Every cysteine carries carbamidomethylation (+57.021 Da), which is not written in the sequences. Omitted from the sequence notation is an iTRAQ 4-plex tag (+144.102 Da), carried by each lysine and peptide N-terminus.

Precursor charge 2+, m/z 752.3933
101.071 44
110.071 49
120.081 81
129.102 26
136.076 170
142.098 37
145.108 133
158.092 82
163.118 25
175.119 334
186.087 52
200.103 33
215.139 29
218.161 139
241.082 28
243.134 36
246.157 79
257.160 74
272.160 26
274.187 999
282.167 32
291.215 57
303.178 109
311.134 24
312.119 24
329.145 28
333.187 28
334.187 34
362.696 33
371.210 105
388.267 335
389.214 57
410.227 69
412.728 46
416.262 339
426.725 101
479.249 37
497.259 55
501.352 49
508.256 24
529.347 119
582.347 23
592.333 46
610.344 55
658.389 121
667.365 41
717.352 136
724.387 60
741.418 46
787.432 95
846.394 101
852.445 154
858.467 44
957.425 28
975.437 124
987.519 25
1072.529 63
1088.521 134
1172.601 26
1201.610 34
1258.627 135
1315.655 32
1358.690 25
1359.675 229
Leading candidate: TGLLEEAQEDVR
Reliability: confident
Could also be: none in contention
PTMs: only the fixed ones
Molecular formula: C60[13C]3H106N17[15N]O24
Intensity explained: 67%
Backbone bonds with an ion: 10 of 11
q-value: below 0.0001
Observed mass: 1502.772 Da
Annotation:
- 175.119: y1
- 274.187: y2
- 389.214: y3
- 717.352: y6
- 846.394: y7
- 975.437: y8
- 1088.521: y9
- 1201.610: y10
- 1258.627: y11
- 246.157: b1
- 303.178: b2
- 416.262: b3
- 529.347: b4
- 658.389: b5
- 787.432: b6
- 858.467: b7
- 158.092: y1-NH3
- 257.160: y2-NH3
- 957.425: y8-H2O
- 218.161: a1
- 388.267: a3
- 501.352: a4
- 200.103: internal AQ
- 215.139: internal LE-CO
- 243.134: internal LE
- 311.134: internal EAQ-H2O
- 329.145: internal EAQ
- 101.071: immonium Q
- 145.108: intact tag

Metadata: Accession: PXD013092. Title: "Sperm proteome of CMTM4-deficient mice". The sample is from Mus musculus. The enzyme used for digestion was trypsin. Tandem mass spectra were obtained on Q Exactive.